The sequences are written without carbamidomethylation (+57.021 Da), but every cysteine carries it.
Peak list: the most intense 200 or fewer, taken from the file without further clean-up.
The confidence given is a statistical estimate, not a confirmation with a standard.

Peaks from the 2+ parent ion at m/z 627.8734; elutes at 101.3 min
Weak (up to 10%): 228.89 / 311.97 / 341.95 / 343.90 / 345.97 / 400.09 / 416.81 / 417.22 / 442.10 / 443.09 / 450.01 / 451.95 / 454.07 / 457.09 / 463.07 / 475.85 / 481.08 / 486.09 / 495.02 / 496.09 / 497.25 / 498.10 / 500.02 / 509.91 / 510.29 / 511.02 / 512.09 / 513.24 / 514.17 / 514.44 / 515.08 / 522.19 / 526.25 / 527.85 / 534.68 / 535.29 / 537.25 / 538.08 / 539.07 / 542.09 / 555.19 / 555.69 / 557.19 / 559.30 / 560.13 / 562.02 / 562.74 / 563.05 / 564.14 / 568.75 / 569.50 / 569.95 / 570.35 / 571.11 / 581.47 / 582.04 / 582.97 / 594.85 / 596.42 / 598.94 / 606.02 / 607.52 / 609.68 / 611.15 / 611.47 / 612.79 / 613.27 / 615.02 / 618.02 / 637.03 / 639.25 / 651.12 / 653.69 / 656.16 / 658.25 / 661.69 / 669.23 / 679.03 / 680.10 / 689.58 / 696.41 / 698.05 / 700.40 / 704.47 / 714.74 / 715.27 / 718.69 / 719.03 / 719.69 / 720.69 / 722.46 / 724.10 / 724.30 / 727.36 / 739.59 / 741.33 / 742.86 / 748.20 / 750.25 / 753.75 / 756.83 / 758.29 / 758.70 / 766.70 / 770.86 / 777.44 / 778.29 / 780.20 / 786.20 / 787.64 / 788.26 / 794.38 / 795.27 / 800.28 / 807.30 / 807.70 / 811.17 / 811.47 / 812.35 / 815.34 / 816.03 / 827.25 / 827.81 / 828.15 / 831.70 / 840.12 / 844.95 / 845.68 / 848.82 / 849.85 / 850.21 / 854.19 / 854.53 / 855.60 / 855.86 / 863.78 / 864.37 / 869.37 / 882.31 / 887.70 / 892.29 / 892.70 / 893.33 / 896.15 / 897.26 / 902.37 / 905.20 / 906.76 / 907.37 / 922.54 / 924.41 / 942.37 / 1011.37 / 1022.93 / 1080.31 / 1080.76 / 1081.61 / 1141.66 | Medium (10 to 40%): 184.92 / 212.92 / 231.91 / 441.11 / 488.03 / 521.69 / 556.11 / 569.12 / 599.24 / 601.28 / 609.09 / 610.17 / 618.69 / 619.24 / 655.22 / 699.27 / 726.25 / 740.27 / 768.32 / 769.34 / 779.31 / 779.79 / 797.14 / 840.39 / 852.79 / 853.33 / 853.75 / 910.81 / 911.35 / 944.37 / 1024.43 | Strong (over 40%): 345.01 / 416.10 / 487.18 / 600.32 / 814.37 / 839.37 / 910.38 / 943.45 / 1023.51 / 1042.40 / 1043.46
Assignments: a2 184.92, b2 212.92, y2 231.91, b3 311.97, y3 345.01, y4 416.10, b4 441.11, b4 M+1 442.10, y5 487.18, y5 M+1 488.03, y10++ 521.69, b5-H2O 538.08, b5 556.11, b5 M+1 557.19, y11++ 571.11, y6 600.32, y6 M+1 601.28, parent-H2O++ 618.69, b6 655.22, b6 M+1 656.16, y7 699.27, y7 M+1 700.40, b7 768.32, b7 M+1 769.34, y8 814.37, y8 M+1 815.34, b8 839.37, b9-H2O 892.29, b9 910.38, y9 943.45, y9 M+1 944.37, b10 1023.51, y10 1042.40, y10 M+1 1043.46
Peptide: IVVEDVLAALGR
Estimated confidence: 99%
Close rivals: none close
Formula: C56H99N15O17
Calculated mass: 1253.7343 Da
Precursor error: -1.7 ppm
Explained intensity: 52%
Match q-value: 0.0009

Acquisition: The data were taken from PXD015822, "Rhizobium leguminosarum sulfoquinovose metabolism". The sample comes from Rhizobium cf. leguminosarum. Conditions of this sample: material: whole cell lysate; treatment: sulfoquinovose. Enzymatic digestion was performed using trypsin. Fragmentation was carried out by CID, with LTQ Orbitrap Elite as the instrument. Expect fragment mass errors of up to 0.5 m/z.